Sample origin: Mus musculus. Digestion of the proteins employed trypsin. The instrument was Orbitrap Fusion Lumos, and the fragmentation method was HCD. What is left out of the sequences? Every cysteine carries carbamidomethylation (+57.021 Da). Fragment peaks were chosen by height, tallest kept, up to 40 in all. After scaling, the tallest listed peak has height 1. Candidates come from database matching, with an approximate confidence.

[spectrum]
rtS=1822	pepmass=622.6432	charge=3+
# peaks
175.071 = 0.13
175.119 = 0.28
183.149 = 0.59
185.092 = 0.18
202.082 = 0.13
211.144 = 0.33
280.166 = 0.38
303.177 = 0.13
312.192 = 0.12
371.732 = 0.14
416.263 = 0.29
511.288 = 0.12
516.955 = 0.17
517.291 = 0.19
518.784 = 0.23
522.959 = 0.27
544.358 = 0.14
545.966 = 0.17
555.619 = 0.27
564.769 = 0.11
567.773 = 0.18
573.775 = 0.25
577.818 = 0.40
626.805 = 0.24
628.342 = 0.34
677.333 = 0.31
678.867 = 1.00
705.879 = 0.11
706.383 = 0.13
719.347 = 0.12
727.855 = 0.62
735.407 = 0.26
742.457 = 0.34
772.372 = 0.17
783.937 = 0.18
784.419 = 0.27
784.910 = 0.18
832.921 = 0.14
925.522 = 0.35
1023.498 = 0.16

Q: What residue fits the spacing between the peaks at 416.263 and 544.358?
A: The spacing of 128.095 matches lysine (K), whose residue mass is 128.095.

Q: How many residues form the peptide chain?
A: Number of residues: 18.

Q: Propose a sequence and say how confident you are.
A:
1. GGSPLTTTQGGS[Phospho]PTKLQR - secure

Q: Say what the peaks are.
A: y13-H3PO4 2+ at 678.867, y13 2+ at 727.855, internal PL-CO at 183.149, y11-H3PO4 2+ at 577.818, y9-H3PO4 at 925.522, y12-H3PO4 2+ at 628.342, y6 at 742.457, internal PL at 211.144, y12 2+ at 677.333, y3 at 416.263, y1 at 175.119, y15 3+ at 555.619, y14-H3PO4 2+ at 735.407, y11 2+ at 626.805, internal SP at 185.092, y15-H3PO4 2+ at 783.937, y10-NH3 2+ at 567.773, y9 at 1023.498, y4 at 544.358, y6 2+ at 371.732, y15 2+ at 832.921, b3 at 202.082, y2 at 303.177, internal PLT at 312.192, y13-NH3 2+ at 719.347